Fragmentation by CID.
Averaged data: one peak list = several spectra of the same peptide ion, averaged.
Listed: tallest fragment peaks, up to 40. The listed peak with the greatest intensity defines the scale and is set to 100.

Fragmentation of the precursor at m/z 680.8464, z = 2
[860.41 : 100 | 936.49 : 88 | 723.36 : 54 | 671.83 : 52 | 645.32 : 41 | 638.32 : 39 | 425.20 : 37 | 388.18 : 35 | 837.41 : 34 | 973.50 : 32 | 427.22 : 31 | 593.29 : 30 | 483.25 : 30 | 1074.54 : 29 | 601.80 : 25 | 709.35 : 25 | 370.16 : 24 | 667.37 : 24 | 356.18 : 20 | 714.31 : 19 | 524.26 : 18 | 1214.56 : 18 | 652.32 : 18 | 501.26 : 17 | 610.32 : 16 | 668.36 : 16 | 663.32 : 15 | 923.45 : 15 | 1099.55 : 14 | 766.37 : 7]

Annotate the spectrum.
425.20 y3 +YDK, 524.26 y4 +V, 652.32 y5 +Q, 723.36 y6 +A, 860.41 y7 +H, 973.50 y8 +L, 1074.54 y9 +T, 601.80 y10^2 +Q, 645.32 y11^2 +S, 388.18 b4, 501.26 b5 +L, 638.32 b6 +H, 709.35 b7 +A, 837.41 b8 +Q, 1099.55 b10 +VY, 1214.56 b11 +D, 593.29 y10-17^2, 370.16 b4-18, 483.25 b5-18, 610.32 a6, 671.83 parent-18^2

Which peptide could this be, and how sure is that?
1. ASQTLHAQVYDK, probability 99%

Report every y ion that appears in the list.
y3, y4, y5, y6, y7, y8, y9, y10 and y11.